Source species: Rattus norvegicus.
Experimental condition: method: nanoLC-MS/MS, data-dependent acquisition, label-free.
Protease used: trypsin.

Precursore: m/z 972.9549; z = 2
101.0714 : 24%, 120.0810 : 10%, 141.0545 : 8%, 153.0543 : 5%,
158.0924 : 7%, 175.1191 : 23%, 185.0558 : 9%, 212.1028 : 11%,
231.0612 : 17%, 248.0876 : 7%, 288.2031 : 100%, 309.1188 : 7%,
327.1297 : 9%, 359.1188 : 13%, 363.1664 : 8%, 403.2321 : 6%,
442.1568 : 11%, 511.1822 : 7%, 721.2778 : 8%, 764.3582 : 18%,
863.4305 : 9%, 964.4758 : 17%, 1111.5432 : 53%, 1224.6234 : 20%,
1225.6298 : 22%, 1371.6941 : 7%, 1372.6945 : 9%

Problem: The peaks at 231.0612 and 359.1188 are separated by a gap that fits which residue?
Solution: Here the gap is 128.0576, a match for glutamine (Q) with its residue mass of 128.0586.

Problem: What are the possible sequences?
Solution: DDQTNFIFTVTMEDLR, probability 0.99

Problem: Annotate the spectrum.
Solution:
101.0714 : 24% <imm. Q>, 120.0810 : 10% <imm. F>, 141.0545 : 8% <unassigned>, 153.0543 : 5% <unassigned>,
158.0924 : 7% <y1-NH3>, 175.1191 : 23% <y1>, 185.0558 : 9% <unassigned>, 212.1028 : 11% <unassigned>,
231.0612 : 17% <b2>, 248.0876 : 7% <unassigned>, 288.2031 : 100% <y2>, 309.1188 : 7% <unassigned>,
327.1297 : 9% <unassigned>, 359.1188 : 13% <b3>, 363.1664 : 8% <internal-TNF>, 403.2321 : 6% <y3>,
442.1568 : 11% <b4-H2O>, 511.1822 : 7% <unassigned>, 721.2778 : 8% <b6>, 764.3582 : 18% <y6>,
863.4305 : 9% <y7>, 964.4758 : 17% <y8>, 1111.5432 : 53% <y9>, 1224.6234 : 20% <y10>,
1225.6298 : 22% <y10 13C>, 1371.6941 : 7% <y11>, 1372.6945 : 9% <y11 13C>

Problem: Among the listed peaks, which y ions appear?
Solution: y1, y2, y3, y6, y7, y8, y9, y10 and y11.